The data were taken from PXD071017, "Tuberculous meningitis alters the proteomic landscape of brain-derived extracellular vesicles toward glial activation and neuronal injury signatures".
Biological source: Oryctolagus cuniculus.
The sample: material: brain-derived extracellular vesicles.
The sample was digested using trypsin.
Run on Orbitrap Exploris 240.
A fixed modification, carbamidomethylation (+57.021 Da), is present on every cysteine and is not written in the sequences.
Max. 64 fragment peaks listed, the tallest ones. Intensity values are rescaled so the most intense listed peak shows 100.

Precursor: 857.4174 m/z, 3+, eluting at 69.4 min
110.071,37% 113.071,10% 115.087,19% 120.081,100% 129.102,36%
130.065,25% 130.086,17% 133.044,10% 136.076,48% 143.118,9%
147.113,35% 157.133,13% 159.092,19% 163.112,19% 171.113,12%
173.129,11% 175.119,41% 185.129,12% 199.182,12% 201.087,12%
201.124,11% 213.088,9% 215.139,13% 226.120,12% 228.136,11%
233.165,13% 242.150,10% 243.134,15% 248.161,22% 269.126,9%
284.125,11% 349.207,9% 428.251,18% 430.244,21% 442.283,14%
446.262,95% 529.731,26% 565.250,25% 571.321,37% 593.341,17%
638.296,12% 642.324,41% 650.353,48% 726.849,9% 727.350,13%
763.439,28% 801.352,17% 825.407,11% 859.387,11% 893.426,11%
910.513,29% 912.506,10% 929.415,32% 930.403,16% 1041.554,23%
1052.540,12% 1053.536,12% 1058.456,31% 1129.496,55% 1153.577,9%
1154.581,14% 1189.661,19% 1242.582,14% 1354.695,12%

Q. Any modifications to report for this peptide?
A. Yes, it carries oxidation on M16.

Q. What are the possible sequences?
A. IGSHGGEYGAEAVERM(ox)FLGFPTTK
ID confidence: firm, 99%
Alternative assignments: none found

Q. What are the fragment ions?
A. 147.11 = y1; 248.16 = y2; 349.21 = y3; 446.26 = y4; 650.35 = y6; 763.44 = y7; 910.51 = y8; 171.11 = b2; 638.30 = b7; 801.35 = b8; 929.42 = b10; 1058.46 = b11; 529.73 = b11^2; 1129.50 = b12; 565.25 = b12^2; 129.10 = y1-H2O; 130.09 = y1-NH3; 428.25 = y4-H2O; 143.12 = a2; 201.09 = internal-AE; 110.07 = immonium H; 120.08 = immonium F; 136.08 = immonium Y

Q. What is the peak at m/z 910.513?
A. The ion y8 gives the peak at m/z 910.513; it corresponds to the last 8 residues (FLGFPTTK), charge 1+.

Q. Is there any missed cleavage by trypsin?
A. It contains 1, located after R15.